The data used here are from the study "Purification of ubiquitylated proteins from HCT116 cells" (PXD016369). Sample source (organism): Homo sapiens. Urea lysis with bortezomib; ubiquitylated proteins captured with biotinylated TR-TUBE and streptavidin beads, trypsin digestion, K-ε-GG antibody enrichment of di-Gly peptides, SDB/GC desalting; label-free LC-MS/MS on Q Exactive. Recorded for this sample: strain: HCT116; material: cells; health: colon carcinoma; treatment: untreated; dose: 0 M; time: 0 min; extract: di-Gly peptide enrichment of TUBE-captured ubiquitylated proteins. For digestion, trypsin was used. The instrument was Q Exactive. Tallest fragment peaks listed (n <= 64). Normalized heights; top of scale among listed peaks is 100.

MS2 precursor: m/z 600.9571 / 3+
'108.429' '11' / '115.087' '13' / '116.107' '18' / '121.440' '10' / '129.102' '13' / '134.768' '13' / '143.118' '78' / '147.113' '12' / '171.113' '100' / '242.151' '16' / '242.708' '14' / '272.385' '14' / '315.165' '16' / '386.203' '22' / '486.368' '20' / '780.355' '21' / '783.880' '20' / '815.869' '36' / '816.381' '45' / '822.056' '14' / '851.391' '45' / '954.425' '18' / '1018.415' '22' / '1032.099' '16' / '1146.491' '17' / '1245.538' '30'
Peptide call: VAASNIVQM(+15.99)K(+114.04)DDHDK, 0.99
PTMs: oxidation on M9 and a diglycine remnant of ubiquitin on K10 | Monoisotopic mass: 1799.8472 Da | Mass error: +1.3 ppm | Explained intensity: 71% | Bonds covered: 7 of 14 | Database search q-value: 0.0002 | From protein: Proteasome subunit beta type-2 (PSMB2, P49721) | Species: Homo sapiens | Observed mass: 1799.849 Da | Stretches of unproven order: S4-I6, M9-D14
Identified fragments: y1-H2O (129.102), a2 (143.118), y1 (147.113), b2 (171.113), b3 (242.151), internal SNI (315.165), internal ASNI (386.203), y12^2 (780.355), y13-CH4SO^2 (783.880), y13^2 (815.869), y14^2 (851.391), y7-CH4SO (954.425), y7 (1018.415), y8 (1146.491), y9 (1245.538)